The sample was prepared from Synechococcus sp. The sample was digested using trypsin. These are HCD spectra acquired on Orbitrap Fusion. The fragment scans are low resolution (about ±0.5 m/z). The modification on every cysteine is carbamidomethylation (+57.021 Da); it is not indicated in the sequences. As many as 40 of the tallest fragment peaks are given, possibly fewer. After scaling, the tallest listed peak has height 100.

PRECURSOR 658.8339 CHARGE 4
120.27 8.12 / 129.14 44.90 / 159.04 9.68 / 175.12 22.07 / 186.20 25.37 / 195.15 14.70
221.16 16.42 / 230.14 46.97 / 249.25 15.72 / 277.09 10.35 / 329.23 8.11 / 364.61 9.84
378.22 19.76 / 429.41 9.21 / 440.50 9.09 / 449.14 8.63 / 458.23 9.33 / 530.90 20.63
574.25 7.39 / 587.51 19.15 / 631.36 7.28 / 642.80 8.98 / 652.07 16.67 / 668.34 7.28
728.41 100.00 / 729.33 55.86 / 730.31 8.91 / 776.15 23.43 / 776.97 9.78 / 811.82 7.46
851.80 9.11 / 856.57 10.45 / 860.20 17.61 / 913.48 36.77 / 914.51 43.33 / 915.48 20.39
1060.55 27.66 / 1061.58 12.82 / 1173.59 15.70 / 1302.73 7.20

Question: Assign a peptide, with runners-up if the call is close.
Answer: TQVEKVDNPATFELFGKPGHFDR (prob. 99%)

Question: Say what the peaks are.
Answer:
120.27 → immonium F
175.12 → y1+
230.14 → b2+
329.23 → b3+
364.61 → y6++
458.23 → b4+
530.90 → y9++
574.25 → y4+
587.51 → y10++
631.36 → y5+
642.80 → y11-H2O++
652.07 → y11++
668.34 → b6-NH3+
728.41 → y6+
729.33 → y6+ iso1
776.15 → y13++
811.82 → y14++
856.57 → y7+
860.20 → y15++
913.48 → y8+
914.51 → b8+
915.48 → b8+ iso1
1060.55 → y9+
1061.58 → y9+ iso1
1173.59 → y10+
1302.73 → y11+